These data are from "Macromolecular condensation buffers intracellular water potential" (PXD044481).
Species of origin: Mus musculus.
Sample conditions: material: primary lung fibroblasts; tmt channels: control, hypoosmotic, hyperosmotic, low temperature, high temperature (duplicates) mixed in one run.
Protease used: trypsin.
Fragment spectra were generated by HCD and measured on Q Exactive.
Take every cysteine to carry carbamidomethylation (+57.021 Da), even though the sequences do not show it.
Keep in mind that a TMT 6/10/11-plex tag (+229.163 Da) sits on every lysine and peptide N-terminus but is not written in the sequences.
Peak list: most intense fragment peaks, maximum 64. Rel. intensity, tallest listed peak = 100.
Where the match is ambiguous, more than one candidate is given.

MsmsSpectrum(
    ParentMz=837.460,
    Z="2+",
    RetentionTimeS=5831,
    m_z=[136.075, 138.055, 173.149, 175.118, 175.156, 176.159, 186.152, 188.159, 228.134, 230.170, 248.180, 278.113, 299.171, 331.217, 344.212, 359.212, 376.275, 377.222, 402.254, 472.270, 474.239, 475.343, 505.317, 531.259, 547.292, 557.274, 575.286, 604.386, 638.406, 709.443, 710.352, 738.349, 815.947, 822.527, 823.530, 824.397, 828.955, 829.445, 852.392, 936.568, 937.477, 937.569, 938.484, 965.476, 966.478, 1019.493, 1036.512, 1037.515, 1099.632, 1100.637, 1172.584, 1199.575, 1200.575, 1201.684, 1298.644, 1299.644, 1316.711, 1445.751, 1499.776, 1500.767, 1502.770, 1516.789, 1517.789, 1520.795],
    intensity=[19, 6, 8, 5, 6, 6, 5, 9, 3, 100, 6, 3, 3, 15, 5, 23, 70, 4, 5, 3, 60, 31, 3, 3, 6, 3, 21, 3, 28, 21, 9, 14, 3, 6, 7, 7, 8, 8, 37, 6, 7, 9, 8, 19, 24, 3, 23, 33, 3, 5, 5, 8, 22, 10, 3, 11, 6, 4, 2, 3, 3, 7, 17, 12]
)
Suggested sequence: EDTYNLAYVK
ID confidence: 0.99
Not ruled out: nothing close
Modified residues: only the fixed ones
Molecular formula: C71[13C]8H122N14[15N]2O23
Bond coverage: 9 of 9
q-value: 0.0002
Protein match: Leukocyte elastase inhibitor (Serpinb9, O08797)
Protein positions: 201-210
Protein's organism: Mus musculus
Observed mass: 1672.905 Da
Stretches of unproven order: none
What each peak is: {"230.170": "tag ion", "376.275": "y1", "474.239": "b2", "852.392": "b5", "475.343": "y2", "638.406": "y3", "359.212": "b1", "1036.512": "b7", "575.286": "b3", "709.443": "y4", "965.476": "b6", "136.075": "immonium Y", "331.217": "a1", "738.349": "b4", "710.352": "a4", "1199.575": "b8", "937.477": "a6", "824.397": "a5", "822.527": "y5", "547.292": "a3", "936.568": "y6", "299.171": "int(NLA)", "228.134": "int(NL)", "1298.644": "b9", "278.113": "int(YN)", "1019.493": "b7-NH3", "1099.632": "y7", "557.274": "b3-H2O"}